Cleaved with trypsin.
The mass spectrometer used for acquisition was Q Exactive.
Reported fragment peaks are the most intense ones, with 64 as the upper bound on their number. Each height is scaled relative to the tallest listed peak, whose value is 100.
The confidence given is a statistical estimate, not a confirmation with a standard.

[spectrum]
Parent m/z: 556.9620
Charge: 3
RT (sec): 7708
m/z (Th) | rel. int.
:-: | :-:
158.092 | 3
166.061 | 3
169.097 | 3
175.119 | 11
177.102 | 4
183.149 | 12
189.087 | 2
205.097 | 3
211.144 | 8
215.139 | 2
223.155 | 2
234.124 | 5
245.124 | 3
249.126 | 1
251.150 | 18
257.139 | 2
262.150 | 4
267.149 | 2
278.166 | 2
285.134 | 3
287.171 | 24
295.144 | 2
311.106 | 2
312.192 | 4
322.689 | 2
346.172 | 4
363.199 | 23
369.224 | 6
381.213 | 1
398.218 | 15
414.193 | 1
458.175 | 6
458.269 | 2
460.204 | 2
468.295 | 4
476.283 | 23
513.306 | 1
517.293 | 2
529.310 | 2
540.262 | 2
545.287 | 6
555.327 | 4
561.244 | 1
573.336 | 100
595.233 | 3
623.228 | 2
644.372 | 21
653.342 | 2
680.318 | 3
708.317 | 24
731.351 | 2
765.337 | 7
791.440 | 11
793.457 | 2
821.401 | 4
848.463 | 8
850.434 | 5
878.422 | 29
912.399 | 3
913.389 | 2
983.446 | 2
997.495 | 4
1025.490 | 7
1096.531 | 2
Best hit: LHFFM(+31.99)IGFAPLTSR
Assignment confidence: high
Modified residues: dioxidation on M5 | Monoisotopic mass: 1667.8494 Da | Mass error: +8.8 ppm | Cleavages seen: 12 of 13 | Neutral mass: 1667.864 Da | Residues the ladder does not order: L1-H2
Peaks accounted for: 158.09 y1-NH3; 169.10 int AP; 175.12 y1; 177.10 int GF-CO; 183.15 int PL-CO; 189.09 int TS; 205.10 int GF; 211.14 int PL; 215.14 int LT; 223.16 a2; 245.12 y2-NH3; 251.15 b2; 257.14 int HF-CO; 262.15 y2; 267.15 int FF-CO; 278.17 y5-H2O 2+; 285.13 int HF; 287.17 y5 2+; 295.14 int FF; 311.11 int FM(+31.99); 312.19 int PLT; 322.69 y6 2+; 346.17 y3-NH3; 363.20 y3; 398.22 b3; 458.18 int FFM(+31.99); 458.27 y4-H2O; 476.28 y4; 517.29 a4; 545.29 b4; 555.33 y5-H2O; 573.34 y5; 595.23 int HFFM(+31.99); 644.37 y6; 680.32 a5; 708.32 b5; 791.44 y7; 821.40 b6; 848.46 y8; 878.42 b7; 997.50 a8; 1025.49 b8; 1096.53 b9